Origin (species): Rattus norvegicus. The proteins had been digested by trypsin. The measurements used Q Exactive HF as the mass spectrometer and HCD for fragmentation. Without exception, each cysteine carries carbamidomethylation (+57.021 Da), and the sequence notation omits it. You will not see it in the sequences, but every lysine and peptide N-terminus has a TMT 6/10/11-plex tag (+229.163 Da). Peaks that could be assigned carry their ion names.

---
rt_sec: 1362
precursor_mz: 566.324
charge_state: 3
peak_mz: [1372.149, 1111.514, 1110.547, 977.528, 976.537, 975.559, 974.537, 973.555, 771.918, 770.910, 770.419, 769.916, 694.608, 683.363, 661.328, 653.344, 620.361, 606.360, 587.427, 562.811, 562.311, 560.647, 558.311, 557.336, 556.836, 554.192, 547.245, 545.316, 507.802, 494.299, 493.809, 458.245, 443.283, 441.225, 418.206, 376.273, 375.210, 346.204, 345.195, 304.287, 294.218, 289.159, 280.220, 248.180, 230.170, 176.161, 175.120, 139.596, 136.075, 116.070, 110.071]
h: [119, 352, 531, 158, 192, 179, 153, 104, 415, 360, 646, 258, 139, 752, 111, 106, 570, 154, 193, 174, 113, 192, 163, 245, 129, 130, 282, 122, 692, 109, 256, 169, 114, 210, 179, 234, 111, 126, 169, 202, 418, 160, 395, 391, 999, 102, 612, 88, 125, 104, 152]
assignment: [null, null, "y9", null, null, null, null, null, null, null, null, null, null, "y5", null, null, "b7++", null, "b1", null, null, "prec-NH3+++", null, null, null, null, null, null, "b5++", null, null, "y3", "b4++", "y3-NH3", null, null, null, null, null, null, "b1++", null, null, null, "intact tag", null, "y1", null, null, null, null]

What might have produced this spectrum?
KPNSEPQPWR (95%)

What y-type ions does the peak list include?
y1, y3, y5 and y9.

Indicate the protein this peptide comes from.
Receptor-type tyrosine-protein phosphatase N2 (Ptprn2, Q63475), residues 448 to 457.